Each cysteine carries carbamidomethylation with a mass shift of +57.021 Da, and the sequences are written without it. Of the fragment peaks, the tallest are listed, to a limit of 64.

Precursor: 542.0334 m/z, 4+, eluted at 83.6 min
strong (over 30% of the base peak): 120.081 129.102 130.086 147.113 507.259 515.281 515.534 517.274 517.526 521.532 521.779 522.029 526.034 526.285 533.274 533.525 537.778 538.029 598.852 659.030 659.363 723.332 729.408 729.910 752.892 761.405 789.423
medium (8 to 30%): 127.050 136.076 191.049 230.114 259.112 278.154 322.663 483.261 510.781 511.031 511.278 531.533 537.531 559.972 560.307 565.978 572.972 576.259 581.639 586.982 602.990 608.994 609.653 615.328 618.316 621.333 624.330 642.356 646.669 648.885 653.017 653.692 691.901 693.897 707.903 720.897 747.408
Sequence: [Carbamyl]-M[Oxidation]IRYCSVIRVIAHTQMK
Est. probability: 0.90
Not ruled out: n/a
Mods: carbamylation on the N-terminus and oxidation on M1 | Mass error: -1.0 ppm | Explained intensity: 43% | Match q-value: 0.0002 | Protein match: 60S ribosomal protein L3 (LOC113506956, A0A7E5WYP5) | Position in protein: 153-169
Explained peaks: 129.102: y1-H2O; 130.086: y1-NH3; 136.076: immonium Y; 147.113: y1; 191.049: b1; 278.154: y2; 322.663: y5^2; 507.259: y4; 526.034: p-CH4SO^4; 526.285: p-CH4SO^4 iso1; 537.531: p-H2O^4; 537.778: p-NH3^4; 538.029: p-NH3^4 iso1; 598.852: y10^2; 621.333: y15^3; 659.030: y16^3; 659.363: y16^3 iso1; 691.901: y12^2; 752.892: b12-NH3^2; 761.405: b12^2

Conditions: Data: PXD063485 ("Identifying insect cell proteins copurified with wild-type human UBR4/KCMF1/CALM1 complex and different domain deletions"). Species sampled: Trichoplusia ni. Recorded for this sample: strain: High Five cells; material: purified recombinant human UBR4/KCMF1/CALM1 complex with copurified insect proteins; extract: HisTrap affinity and size-exclusion purification. Protein digestion was performed with trypsin. Acquisition: HCD on Orbitrap Exploris 480.